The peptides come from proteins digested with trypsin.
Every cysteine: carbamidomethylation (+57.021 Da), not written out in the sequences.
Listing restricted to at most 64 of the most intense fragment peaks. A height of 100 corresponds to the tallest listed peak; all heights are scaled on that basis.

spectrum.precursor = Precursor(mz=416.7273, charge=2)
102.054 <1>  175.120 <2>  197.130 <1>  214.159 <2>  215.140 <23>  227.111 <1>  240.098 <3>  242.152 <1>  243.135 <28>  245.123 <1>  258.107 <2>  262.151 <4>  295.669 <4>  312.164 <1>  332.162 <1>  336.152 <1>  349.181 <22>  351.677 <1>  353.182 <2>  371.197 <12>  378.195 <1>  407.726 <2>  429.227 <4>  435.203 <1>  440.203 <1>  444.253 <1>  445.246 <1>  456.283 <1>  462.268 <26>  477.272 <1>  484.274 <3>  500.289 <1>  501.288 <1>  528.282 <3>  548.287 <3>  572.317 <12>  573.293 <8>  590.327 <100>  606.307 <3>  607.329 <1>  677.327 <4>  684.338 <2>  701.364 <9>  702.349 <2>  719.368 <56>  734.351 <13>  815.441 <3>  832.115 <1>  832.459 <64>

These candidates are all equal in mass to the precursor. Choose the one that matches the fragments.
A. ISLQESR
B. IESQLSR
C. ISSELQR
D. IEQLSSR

Answer: D (IEQLSSR). A count of matched b and y ions gives 3 for A, 6 for B, 2 for C and 10 for D.

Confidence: confident
Peaks accounted for:
| m/z | ion |
|---|---|
| 590.327 | y(5) |
| 832.459 | precursor |
| 719.368 | y(6) |
| 243.135 | b(2) |
| 462.268 | y(4) |
| 215.140 | a(2) |
| 349.181 | y(3) |
| 572.317 | y(5)-H2O |
| 371.197 | b(3) |
| 701.364 | y(6)-H2O |
| 573.293 | y(5)-NH3 |
| 295.669 | y(5)²⁺ |
| 262.151 | y(2) |
| 240.098 | int EQ-H2O |
| 484.274 | b(4) |
| 258.107 | int EQ |
| 407.726 | precursor-H2O²⁺ |
| 702.349 | y(6)-NH3 |
| 214.159 | int QL-CO |
| 175.120 | y(1) |
| 353.182 | b(3)-H2O |
| 242.152 | int QL |
| 245.123 | y(2)-NH3 |
| 102.054 | Imm-E |
| 445.246 | y(4)-NH3 |
| 332.162 | y(3)-NH3 |
| 456.283 | a(4) |
| 351.677 | y(6)-NH3²⁺ |
| 444.253 | y(4)-H2O |